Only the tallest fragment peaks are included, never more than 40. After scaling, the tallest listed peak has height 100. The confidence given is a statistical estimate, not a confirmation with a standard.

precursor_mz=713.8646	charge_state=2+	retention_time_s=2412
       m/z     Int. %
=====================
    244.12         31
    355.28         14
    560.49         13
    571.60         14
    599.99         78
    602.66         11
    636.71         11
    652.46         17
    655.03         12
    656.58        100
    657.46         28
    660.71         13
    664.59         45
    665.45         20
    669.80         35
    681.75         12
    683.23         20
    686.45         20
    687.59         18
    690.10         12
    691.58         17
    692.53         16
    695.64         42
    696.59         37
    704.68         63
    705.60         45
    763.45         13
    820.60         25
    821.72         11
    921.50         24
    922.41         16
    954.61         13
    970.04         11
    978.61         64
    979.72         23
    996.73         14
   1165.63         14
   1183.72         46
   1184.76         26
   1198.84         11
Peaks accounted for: y2 +PK at 244.12, y5 +YKE at 664.59, y7 +GV at 820.60, y8 +T at 921.50, y9 +G at 978.61, y10++ +Y at 571.60, y11 +G at 1198.84, y11++ at 599.99, y12++ +L at 656.58, b11 at 1183.72, y3-H2O at 355.28, b11-H2O at 1165.63, b8 or y6 at 763.45, p-H2O++ at 704.68, y5 isotope at 665.45, y7 isotope at 821.72, y8 isotope at 922.41, y9 isotope at 979.72, b11 isotope at 1184.76
Proposed peptide: DLGYGTGVYKEPK (99%)
Molecular formula: C65H99N15O21; Theoretical neutral mass: 1425.7140 Da; Precursor error: +0.5 ppm; Matched intensity: 60%; Cleavages seen: 8 of 12; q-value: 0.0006

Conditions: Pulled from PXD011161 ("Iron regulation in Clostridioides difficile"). Sample from Clostridioides difficile 050-P50-2011. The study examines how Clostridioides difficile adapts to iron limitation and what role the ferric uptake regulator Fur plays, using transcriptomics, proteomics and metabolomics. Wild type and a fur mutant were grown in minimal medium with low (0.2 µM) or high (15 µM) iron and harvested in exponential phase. Sample details: material: cells (cytoplasmic proteome); genotype: wild type; treatment: low iron; dose: 0.2 µM iron; time: exponential growth phase; medium: Clostridium difficile minimal medium (CDMM). Enzyme: trypsin. Tandem mass spectra were obtained on LTQ Orbitrap Elite by means of CID fragmentation. Fragments were measured at unit resolution, so match them within 0.5 m/z.